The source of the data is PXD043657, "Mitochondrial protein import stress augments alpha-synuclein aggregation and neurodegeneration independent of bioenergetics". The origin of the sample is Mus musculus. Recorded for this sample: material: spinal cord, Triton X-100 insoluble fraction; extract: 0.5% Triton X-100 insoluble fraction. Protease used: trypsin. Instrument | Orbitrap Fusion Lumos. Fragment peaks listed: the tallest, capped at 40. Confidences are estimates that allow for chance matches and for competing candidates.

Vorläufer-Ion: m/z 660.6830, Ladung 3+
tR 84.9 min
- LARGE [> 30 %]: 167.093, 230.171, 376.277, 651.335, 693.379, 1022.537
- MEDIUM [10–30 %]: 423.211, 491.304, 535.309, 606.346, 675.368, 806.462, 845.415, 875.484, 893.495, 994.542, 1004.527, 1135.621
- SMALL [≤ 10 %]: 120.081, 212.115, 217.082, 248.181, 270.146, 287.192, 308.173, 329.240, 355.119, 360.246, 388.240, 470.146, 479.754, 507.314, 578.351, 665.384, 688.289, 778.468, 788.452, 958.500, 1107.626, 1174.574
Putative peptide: [TMT6plex]-GTFASLSELH[Carbamidomethyl]C[Carbamidomethyl]DK[TMT6plex] 90%
PTMs: a TMT 6/10/11-plex tag on the N-terminus, carbamidomethylation on H10, carbamidomethylation on C11 and a TMT 6/10/11-plex tag on K13; Backbone bonds with an ion: 12 of 12; Observed mass: 1979.027 Da; Order not shown by the fragments: none
Assigned peaks: 120.08 = imm. F; 217.08 = int(SE); 230.17 = whole tag; 287.19 = b1; 308.17 = int(LH[Carbamidomethyl]); 355.12 = int(H[Carbamidomethyl]C[Carbamidomethyl]); 360.25 = a2; 376.28 = y1; 388.24 = b2; 423.21 = y4^2+; 470.15 = int(H[Carbamidomethyl]C[Carbamidomethyl]D); 479.75 = y5^2+; 491.30 = y2; 507.31 = a3; 535.31 = b3; 578.35 = a4; 606.35 = b4; 651.34 = y3; 665.38 = a5; 675.37 = b5-H2O; 693.38 = b5; 778.47 = a6; 788.45 = b6-H2O; 806.46 = b6; 845.42 = y4; 875.48 = b7-H2O; 893.50 = b7; 958.50 = y5; 994.54 = a8; 1004.53 = b8-H2O; 1022.54 = b8; 1107.63 = a9; 1135.62 = b9; 1174.57 = y7